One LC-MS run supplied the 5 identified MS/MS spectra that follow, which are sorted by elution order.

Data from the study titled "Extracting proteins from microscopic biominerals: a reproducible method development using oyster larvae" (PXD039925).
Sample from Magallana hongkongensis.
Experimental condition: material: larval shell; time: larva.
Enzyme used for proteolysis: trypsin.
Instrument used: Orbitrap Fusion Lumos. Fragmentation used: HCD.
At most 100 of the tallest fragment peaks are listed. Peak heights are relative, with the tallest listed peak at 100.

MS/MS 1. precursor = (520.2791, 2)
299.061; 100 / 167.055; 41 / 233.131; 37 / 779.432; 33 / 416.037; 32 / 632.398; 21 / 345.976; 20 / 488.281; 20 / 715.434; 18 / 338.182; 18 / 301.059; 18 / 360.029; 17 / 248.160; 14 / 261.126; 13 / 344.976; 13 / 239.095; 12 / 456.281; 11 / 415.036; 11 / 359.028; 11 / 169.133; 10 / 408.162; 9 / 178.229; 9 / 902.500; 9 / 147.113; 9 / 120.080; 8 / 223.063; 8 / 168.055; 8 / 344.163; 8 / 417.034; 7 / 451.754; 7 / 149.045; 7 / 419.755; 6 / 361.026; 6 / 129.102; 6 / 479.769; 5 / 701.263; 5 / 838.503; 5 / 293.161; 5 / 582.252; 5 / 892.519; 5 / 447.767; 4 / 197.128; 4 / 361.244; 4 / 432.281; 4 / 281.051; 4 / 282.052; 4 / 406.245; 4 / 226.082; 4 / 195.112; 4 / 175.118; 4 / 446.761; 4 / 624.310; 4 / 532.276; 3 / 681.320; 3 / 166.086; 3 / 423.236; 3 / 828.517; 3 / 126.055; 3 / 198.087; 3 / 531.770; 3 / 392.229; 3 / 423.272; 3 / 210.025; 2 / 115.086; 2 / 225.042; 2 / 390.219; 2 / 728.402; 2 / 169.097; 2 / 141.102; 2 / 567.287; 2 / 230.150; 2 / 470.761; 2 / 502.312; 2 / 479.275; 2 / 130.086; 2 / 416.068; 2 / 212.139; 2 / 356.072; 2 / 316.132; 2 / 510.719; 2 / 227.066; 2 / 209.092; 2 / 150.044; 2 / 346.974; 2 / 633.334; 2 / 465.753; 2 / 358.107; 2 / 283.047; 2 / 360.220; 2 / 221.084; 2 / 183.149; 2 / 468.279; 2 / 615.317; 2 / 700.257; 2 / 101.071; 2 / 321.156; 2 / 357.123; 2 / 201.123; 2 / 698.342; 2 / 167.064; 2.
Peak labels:
147.113	y1 +K
248.160	y2 +T
361.244	y3 +L
432.281	y4 +A
632.398	y6 +LS
779.432	y7 +M[Oxidation]
390.219	y7(2+)
892.519	y8 +L
446.761	y8(2+)
261.126	b2 +M[Oxidation]L
408.162	b3 +M[Oxidation]
129.102	y1-18
130.086	y1-17
230.150	y2-18
715.434	y7-64
828.517	y8-64
197.128	b2-64
344.163	b3-64
615.317	b6-64
728.402	b7-64
233.131	a2
488.281	p-64(2+)
Best candidate: M[Oxidation]LM[Oxidation]LSALTK (near certain)

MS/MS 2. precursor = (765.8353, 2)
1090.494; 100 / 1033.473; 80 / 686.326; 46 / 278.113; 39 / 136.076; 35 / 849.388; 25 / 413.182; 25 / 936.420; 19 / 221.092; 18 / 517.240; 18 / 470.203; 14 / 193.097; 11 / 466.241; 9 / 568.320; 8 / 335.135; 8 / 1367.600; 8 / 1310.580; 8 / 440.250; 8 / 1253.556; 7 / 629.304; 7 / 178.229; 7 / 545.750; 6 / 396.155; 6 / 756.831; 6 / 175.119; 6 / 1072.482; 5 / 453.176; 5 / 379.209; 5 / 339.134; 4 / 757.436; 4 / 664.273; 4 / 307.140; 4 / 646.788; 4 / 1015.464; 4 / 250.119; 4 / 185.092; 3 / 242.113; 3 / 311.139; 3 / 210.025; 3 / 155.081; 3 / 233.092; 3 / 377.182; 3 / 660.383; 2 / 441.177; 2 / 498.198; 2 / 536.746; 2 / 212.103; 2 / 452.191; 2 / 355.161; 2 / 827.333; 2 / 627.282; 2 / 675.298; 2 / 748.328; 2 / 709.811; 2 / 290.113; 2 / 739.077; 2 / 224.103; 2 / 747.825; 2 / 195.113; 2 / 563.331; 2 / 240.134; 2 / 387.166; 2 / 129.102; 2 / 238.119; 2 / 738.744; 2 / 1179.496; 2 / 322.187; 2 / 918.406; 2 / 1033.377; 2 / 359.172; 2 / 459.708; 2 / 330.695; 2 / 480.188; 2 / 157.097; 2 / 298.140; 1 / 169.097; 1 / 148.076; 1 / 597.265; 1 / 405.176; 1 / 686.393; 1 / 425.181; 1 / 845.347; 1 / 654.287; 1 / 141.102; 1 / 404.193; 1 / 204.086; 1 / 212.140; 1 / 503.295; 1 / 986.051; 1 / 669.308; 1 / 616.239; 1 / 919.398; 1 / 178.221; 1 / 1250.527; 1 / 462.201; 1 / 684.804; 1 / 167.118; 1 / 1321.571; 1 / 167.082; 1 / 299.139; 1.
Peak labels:
175.119	y1 +R
322.187	y2 +F
379.209	y3 +G
466.241	y4 +S
629.304	y5 +Y
686.326	y6 +G
849.388	y7 +Y
936.420	y8 +S
1033.473	y9 +P
517.240	y9(2+)
1090.494	y10 +G
545.750	y10(2+)
1253.556	y11 +Y
627.282	y11(2+)
1310.580	y12 +G
1367.600	y13 +G
221.092	b2 +YG
278.113	b3 +G
441.177	b4 +Y
498.198	b5 +G
845.347	b8 +PSY
918.406	y8-18
919.398	y8-17
459.708	y8-18(2+)
1015.464	y9-18
1072.482	y10-18
536.746	y10-18(2+)
646.788	y12-18(2+)
675.298	y13-18(2+)
480.188	b5-18
664.273	b7-18
827.333	b8-18
193.097	a2
250.119	a3
413.182	a4
470.203	a5
756.831	p-18(2+)
155.081	int(GP)
157.097	int(PS-28)
167.082	int(PS-18)
185.092	int(PS)
224.103	int(GPS-18)
242.113	int(GPS)
335.135	int(GGYG)
405.176	int(YGPS)
136.076	imm. Y
Best candidate: YGGYGPSYGYSGFR (near certain)

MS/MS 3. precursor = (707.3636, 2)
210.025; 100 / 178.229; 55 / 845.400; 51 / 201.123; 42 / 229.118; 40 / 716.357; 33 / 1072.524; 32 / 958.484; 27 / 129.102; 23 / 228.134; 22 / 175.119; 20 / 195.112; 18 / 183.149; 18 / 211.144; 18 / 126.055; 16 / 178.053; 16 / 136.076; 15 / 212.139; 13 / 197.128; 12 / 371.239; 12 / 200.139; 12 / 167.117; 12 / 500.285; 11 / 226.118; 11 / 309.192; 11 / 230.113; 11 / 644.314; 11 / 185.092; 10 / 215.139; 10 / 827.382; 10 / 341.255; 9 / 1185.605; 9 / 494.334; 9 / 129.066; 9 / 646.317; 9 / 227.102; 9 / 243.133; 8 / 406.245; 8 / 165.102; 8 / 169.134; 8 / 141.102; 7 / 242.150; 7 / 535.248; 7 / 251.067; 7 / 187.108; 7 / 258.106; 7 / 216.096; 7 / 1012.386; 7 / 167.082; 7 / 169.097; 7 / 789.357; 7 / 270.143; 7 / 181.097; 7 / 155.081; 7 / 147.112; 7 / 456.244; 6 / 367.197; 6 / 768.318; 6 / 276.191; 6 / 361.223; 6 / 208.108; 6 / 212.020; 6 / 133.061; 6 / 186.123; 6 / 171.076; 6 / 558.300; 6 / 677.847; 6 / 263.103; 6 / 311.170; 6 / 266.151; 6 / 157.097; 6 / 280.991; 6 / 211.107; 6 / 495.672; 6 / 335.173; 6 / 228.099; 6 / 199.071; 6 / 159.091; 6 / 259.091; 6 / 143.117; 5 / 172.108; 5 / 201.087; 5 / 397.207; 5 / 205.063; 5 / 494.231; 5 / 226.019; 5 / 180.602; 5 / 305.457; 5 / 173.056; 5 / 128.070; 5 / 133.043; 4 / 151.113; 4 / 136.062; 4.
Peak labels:
175.119	y1 +R
371.239	y3 +PV
500.285	y4 +E
716.357	y6 +SE
845.400	y7 +E
958.484	y8 +L
1072.524	y9 +N
1185.605	y10 +L
229.118	b2 +DI
456.244	b4 +LN
827.382	y7-18
211.107	b2-18
201.123	a2
Best candidate: DILNLESEEPVR (near certain)

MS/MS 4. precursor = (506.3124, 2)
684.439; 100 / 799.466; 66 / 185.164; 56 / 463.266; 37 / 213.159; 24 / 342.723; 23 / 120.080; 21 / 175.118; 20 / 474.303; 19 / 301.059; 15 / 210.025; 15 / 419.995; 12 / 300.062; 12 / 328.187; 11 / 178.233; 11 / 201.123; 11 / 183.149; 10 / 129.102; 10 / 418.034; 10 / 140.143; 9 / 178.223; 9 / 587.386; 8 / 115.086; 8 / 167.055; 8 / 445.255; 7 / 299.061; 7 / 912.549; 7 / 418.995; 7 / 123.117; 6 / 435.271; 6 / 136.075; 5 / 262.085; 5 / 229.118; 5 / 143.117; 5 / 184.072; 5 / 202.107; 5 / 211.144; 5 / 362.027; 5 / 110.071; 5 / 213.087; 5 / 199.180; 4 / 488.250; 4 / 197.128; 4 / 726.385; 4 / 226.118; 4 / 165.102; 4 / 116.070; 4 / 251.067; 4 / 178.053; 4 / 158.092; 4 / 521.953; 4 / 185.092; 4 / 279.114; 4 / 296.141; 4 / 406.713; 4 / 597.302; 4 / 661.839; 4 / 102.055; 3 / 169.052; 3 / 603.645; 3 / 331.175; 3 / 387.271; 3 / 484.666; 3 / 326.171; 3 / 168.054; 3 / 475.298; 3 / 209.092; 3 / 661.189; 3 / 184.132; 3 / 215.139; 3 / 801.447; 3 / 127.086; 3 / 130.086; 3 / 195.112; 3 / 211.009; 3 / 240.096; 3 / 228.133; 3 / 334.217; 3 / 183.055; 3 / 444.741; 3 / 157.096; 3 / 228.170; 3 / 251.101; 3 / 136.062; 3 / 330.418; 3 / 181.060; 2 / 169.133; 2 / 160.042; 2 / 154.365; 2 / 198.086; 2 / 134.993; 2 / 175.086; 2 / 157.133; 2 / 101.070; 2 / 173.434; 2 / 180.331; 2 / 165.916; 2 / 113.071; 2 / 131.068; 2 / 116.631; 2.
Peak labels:
175.118	y1 +R
387.271	y3 +VL
474.303	y4 +S
587.386	y5 +L
684.439	y6 +P
342.723	y6(2+)
799.466	y7 +D
912.549	y8 +L
213.159	b2 +VL
328.187	b3 +D
158.092	y1-17
185.164	a2
183.149	int(PL-28)
185.092	int(DP-28)
201.123	int(LS)
211.144	int(PL)
213.087	int(DP)
229.118	int(LD)
326.171	int(LDP)
Best candidate: VLDPLSVLR (near certain)

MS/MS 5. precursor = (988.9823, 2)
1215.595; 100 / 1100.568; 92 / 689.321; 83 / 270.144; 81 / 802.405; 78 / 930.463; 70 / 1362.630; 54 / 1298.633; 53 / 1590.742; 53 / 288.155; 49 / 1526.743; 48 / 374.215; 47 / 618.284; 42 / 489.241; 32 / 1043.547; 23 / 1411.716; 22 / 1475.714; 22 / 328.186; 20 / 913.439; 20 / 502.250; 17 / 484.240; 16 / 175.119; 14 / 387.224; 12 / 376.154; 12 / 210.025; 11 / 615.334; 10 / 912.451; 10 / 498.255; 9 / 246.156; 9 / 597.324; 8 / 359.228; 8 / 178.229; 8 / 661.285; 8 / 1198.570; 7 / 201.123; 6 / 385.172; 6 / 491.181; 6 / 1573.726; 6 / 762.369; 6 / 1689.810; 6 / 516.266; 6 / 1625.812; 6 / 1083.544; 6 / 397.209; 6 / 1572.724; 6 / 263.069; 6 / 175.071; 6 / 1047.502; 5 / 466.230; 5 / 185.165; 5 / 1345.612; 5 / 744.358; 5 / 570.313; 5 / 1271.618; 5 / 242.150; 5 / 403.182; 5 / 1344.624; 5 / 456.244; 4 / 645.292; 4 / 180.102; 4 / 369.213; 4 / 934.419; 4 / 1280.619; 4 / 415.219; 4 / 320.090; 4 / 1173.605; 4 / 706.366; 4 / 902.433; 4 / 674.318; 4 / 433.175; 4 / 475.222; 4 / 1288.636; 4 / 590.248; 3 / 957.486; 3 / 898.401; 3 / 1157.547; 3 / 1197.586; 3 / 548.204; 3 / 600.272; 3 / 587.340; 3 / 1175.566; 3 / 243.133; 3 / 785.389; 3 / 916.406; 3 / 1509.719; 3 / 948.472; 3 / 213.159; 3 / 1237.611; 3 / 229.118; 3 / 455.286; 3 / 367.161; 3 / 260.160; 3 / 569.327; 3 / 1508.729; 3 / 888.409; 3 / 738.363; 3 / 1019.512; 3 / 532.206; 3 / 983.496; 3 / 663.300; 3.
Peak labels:
175.119	y1 +R
246.156	y2 +A
374.215	y3 +Q
489.241	y4 +D
618.284	y5 +E
689.321	y6 +A
802.405	y7 +L
930.463	y8 +Q
1043.547	y9 +L
1100.568	y10 +G
1215.595	y11 +D
1362.630	y12 +M[Oxidation]
1475.714	y13 +L
738.363	y13(2+)
1590.742	y14 +D
1689.810	y15 +V
175.071	b2 +SS
288.155	b3 +L
387.224	b4 +V
502.250	b5 +D
615.334	b6 +L
762.369	b7 +M[Oxidation]
934.419	b9 +DG
1047.502	b10 +L
1175.566	b11 +Q
1288.636	b12 +L
600.272	y5-18
912.451	y8-18
913.439	y8-17
1083.544	y10-17
1197.586	y11-18
1198.570	y11-17
1298.633	y12-64
1344.624	y12-18
1345.612	y12-17
1411.716	y13-64
706.366	y13-64(2+)
1526.743	y14-64
1572.724	y14-18
1573.726	y14-17
1625.812	y15-64
270.144	b3-18
369.213	b4-18
484.240	b5-18
597.324	b6-18
744.358	b7-18
916.406	b9-18
1157.547	b11-18
1271.618	b12-17
260.160	a3
359.228	a4
587.340	a6
1019.512	a10
185.165	int(LV-28)
201.123	int(SL)
213.159	int(LV)
229.118	int(DL)
242.150	int(LQ)
263.069	int(M[Oxidation]D)
320.090	int(M[Oxidation]DG)
328.186	int(LVD)
376.154	int(DLM[Oxidation])
415.219	int(SLVD)
433.175	int(LM[Oxidation]DG)
475.222	int(VDLM[Oxidation])
491.181	int(DLM[Oxidation]D)
Best candidate: SSLVDLM[Oxidation]DGLQLAEDQAR (near certain)